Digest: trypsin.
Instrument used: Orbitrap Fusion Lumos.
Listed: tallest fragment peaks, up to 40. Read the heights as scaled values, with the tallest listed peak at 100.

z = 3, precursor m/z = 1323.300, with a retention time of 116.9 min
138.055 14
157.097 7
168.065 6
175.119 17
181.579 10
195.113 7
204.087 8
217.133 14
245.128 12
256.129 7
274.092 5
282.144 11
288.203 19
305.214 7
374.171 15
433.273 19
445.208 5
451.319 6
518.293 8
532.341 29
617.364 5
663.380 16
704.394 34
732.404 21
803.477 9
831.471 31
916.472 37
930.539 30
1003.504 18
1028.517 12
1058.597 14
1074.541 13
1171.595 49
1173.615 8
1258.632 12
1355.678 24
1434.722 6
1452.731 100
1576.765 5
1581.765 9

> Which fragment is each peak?
175.12 (y1); 288.20 (y2); 518.29 (y4); 617.36 (y5); 704.39 (y6); 916.47 (y8); 1003.50 (y9); 1074.54 (y10); 1171.60 (y11); 1258.63 (y12); 1355.68 (y13); 1452.73 (y14); 1581.77 (y15); 433.27 (b1); 532.34 (b2); 663.38 (b3); 1028.52 (b6); 1434.72 (y14-H2O); 732.40 (b4-H3PO4); 831.47 (b5-H3PO4); 930.54 (b6-H3PO4); 1058.60 (b7-H3PO4); 1173.62 (b8-H3PO4); 157.10 (int(GV)); 195.11 (int(PP)); 217.13 (int(PF-CO)); 245.13 (int(PF)); 256.13 (int(SPA)); 282.14 (int(PPS)); 374.17 (int(PFE)); 445.21 (int(PFEA)); 305.21 (cleaved tag)

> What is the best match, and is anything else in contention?
[TMTpro]-QVMS[Phospho]VVQDEESGLPFEAGVEPPSPASPDSVTELR
Confidence: confident

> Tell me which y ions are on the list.
y1, y2, y4, y5, y6, y8, y9, y10, y11, y12, y13, y14 and y15.

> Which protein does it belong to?
Protein Niban 2 (Niban2, Q8R1F1), residues 625 to 658.